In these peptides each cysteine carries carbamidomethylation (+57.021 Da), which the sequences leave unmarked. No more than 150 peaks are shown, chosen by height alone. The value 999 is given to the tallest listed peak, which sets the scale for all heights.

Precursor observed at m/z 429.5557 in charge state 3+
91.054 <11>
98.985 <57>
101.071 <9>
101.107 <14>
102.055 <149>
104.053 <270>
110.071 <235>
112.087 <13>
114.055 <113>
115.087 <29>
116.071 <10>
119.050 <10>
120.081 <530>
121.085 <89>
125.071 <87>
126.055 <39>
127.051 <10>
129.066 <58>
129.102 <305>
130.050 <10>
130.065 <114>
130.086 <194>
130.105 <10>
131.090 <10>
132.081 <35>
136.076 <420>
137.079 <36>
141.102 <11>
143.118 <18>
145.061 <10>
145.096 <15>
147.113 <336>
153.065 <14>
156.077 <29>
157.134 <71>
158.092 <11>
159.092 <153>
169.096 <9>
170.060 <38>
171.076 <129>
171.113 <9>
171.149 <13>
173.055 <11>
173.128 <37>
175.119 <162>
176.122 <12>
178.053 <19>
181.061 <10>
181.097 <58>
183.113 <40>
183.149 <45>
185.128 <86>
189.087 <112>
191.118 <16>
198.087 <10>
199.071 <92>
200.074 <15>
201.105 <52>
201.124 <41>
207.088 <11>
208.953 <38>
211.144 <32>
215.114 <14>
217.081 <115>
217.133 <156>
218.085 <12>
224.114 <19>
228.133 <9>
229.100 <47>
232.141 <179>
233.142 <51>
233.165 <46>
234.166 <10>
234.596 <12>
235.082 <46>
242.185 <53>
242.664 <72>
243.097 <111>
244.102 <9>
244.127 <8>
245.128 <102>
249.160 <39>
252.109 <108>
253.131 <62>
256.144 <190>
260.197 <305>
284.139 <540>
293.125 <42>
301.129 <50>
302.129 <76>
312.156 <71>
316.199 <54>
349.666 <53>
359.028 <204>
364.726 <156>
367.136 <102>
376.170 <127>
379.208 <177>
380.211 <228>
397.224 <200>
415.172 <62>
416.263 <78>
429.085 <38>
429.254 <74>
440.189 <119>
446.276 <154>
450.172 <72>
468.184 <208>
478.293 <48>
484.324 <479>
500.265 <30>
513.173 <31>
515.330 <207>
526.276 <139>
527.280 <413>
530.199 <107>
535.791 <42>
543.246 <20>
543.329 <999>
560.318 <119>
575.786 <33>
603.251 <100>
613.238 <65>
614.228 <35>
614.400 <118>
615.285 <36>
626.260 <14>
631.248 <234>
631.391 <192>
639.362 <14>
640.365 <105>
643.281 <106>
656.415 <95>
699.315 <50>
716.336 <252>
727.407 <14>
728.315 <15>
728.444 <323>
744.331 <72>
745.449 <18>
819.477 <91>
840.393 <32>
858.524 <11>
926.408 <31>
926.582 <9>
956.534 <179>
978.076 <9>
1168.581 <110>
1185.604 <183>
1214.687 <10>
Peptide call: TDNHYIPWLK 99%
Modifications: none; Theoretical neutral mass: 1285.6455 Da; Precursor mass error: -0.2 ppm; Matched intensity: 43%; Backbone bonds with an ion: 9 of 9; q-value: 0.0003; Precursor neutral mass: 1285.645 Da
Peak annotations:
101.107	immonium K
110.071	immonium H
129.102	y1-18
130.086	y1-17
131.090	y1-17 iso1
136.076	immonium Y
137.079	immonium Y iso1
147.113	y1
159.092	immonium W
189.087	a2
199.071	b2-18
200.074	b2-18 iso1
217.081	b2
218.085	b2 iso1
234.596	b4^2
242.185	y2-18
260.197	y2
367.136	internal DNH
397.224	internal IPW
415.172	internal NHY
440.189	a4
446.276	y3
450.172	b4-18
468.184	b4
527.280	y8-17^2
530.199	internal DNHY
535.791	y8^2
543.329	y4
603.251	a5
613.238	b5-18
631.248	b5
656.415	y5
716.336	a6
744.331	b6
819.477	y6
956.534	y7
1168.581	y9-17
1185.604	y9

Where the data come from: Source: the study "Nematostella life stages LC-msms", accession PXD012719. Sample origin: Nematostella vectensis. Proteins were subjected to digestion with trypsin. Instrument = Q Exactive. Fragments with a clear isotope pattern were recalculated as singly charged ions.